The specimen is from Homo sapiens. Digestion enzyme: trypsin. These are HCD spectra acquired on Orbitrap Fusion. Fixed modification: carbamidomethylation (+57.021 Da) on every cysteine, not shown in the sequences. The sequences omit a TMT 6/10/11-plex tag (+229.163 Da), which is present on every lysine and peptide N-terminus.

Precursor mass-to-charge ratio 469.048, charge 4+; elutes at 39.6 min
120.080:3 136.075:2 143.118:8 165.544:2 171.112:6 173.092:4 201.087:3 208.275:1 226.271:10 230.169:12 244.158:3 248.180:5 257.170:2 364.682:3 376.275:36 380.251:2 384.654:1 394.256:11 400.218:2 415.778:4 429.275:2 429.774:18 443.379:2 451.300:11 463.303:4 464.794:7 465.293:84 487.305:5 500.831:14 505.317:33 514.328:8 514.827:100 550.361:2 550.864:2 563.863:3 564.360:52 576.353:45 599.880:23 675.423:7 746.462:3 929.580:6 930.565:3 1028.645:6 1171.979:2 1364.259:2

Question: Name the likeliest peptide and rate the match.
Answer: KAEAAVVAVAEK
P(correct): 0.99

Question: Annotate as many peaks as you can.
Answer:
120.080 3 ?
136.075 2 ?
143.118 8 int. AV-CO
165.544 2 ?
171.112 6 int. AV
173.092 4 int. AE-CO
201.087 3 int. AE
208.275 1 ?
226.271 10 ?
230.169 12 cleaved tag
244.158 3 y2-H2O++
248.180 5 ?
257.170 2 ?
364.682 3 ?
376.275 36 y1
380.251 2 ?
384.654 1 ?
394.256 11 b3++
400.218 2 ?
415.778 4 ?
429.275 2 ?
429.774 18 b4++
443.379 2 ?
451.300 11 ?
463.303 4 ?
464.794 7 precursor-NH3++++
465.293 84 b5++
487.305 5 y2-H2O
500.831 14 ?
505.317 33 y2
514.328 8 ?
514.827 100 b6++
550.361 2 ?
550.864 2 ?
563.863 3 ?
564.360 52 b7++
576.353 45 y3
599.880 23 b8++
675.423 7 y4
746.462 3 y5
929.580 6 b5
930.565 3 ?
1028.645 6 b6
1171.979 2 ?
1364.259 2 ?

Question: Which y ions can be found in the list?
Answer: y1, y2, y3, y4 and y5.

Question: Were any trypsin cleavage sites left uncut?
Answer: The chain stayed uncut after K1, which makes 1.

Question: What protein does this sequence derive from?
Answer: Selenoprotein H (SELENOH, Q8IZQ5), residues 9 to 20.

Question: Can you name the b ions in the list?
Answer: b3, b4, b5, b6, b7 and b8.